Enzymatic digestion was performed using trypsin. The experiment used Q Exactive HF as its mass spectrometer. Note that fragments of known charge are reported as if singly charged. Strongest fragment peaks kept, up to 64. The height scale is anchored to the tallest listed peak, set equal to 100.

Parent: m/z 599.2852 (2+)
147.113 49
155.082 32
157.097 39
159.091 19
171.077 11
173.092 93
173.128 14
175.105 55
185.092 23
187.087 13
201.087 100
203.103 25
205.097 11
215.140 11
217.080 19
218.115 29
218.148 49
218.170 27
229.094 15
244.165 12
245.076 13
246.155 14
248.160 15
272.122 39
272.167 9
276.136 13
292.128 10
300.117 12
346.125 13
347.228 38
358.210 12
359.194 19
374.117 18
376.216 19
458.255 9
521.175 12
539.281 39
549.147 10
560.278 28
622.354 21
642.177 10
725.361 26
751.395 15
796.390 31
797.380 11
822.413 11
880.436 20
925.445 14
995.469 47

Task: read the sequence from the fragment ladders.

Precursor neutral mass is 1196.556 Da (m/z 599.2852, charge state 2+).

y series (read from the C-terminus; start 19.018, water plus a proton):
y1 147.113: +128.095 = K
y3 347.228: +200.115 = a gap that fits L/I + S, or T + V (order open)
y5 622.354: +275.126 = a gap that fits F + Q, or K + M(+15.99) (order open)
y6 751.395: +129.041 = E
y7 880.436: +129.041 = E
y8 995.469: +115.033 = D
The last y ion falls 202.09 short of MH+, which corresponds to a gap that fits A + M, or C + V, or T + T (order open)

Result: [202.09 Da]DEE[275.126 Da][200.115 Da]K, incomplete where a mass is shown.

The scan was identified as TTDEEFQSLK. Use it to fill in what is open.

TT weighs 202.095, for the gap of 202.09.
FQ weighs 275.127, for the gap of 275.126.
SL weighs 200.116, for the gap of 200.115.
Whole peptide: calculated 1196.556 Da, measured 1196.556.

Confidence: very strong
Peak annotations: {"a_2": 175.105, "y_1": 147.113, "y_8": 995.469, "y_3": 347.228, "b_2": 203.103, "b_2-H2O": 185.092, "y_5": 622.354, "y_7": 880.436, "DEE internal": 374.117, "y_6": 751.395, "TDE internal": 346.125, "b_3-H2O": 300.117, "y_4-NH3": 458.255}